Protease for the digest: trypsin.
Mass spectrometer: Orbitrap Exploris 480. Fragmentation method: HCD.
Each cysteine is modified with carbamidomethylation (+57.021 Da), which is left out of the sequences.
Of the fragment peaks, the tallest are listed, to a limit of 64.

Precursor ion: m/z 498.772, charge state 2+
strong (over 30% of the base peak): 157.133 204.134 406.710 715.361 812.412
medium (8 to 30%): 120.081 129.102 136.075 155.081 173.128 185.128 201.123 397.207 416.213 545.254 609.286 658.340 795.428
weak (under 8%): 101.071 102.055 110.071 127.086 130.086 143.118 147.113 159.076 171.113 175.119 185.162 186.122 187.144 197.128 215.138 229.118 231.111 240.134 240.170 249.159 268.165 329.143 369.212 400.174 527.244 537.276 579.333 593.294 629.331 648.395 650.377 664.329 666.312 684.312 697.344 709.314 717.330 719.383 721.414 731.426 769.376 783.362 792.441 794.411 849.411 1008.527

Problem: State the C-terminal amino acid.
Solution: K (lysine).

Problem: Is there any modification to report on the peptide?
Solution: None.

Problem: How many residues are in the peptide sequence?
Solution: 10 amino acid residues.

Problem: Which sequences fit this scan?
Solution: ALPGIEPDGK (99%)

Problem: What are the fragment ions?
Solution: 147.113 y1+; 204.134 y2+; 416.213 y4+; 545.254 y5+; 658.340 y6+; 715.361 y7+; 812.412 y8+; 406.710 y8++; 185.128 b2+; 129.102 y1-H2O+; 130.086 y1-NH3+; 186.122 y2-H2O+; 527.244 y5-H2O+; 697.344 y7-H2O+; 157.133 a2+; 127.086 internal PG-CO; 143.118 internal GI-CO; 155.081 internal PG; 171.113 internal GI; 268.165 internal LPG; 397.207 internal PGIE; 609.286 internal PGIEPD; 102.055 imm. E

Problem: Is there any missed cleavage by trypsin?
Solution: Zero.